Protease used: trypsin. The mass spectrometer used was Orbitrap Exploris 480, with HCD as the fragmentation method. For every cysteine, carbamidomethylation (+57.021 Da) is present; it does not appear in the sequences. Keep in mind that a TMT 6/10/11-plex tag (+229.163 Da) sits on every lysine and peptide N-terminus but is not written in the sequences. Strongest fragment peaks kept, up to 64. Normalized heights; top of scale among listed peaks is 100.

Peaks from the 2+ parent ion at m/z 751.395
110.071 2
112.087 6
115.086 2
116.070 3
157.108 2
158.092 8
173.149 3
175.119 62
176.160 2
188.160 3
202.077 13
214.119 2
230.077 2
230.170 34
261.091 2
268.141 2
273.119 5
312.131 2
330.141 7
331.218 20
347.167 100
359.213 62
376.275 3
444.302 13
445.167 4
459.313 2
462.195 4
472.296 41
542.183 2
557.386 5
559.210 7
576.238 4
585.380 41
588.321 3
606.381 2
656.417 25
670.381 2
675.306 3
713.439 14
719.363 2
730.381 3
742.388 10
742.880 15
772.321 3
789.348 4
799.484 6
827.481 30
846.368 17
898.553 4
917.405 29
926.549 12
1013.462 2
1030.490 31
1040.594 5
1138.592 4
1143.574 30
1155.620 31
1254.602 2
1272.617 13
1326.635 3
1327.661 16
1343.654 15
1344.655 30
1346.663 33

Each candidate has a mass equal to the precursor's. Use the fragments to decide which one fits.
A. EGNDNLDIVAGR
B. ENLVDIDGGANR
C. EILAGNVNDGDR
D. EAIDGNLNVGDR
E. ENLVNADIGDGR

C; EILAGNVNDGDR. A count of matched b and y ions gives 4 for A, 4 for B, 20 for C, 6 for D and 6 for E.

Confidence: 99%
Marked peaks: 175.119: y1, 347.167: y3, 462.195: y4, 576.238: y5, 675.306: y6, 789.348: y7, 846.368: y8, 917.405: y9, 1030.490: y10, 1143.574: y11, 359.213: b1, 472.296: b2, 585.380: b3, 656.417: b4, 713.439: b5, 827.481: b6, 926.549: b7, 1040.594: b8, 1155.620: b9, 1327.661: b11, 157.108: y1-H2O, 158.092: y1-NH3, 273.119: y2-NH3, 330.141: y3-NH3, 445.167: y4-NH3, 559.210: y5-NH3, 772.321: y7-NH3, 1013.462: y10-NH3, 1138.592: b9-NH3, 331.218: a1, 444.302: a2, 557.386: a3, 799.484: a6, 898.553: a7, 742.388: parent-H2O^2+, 742.880: parent-NH3^2+, 214.119: int NV, 230.077: int ND, 112.087: imm. R-NH3, 230.170: whole tag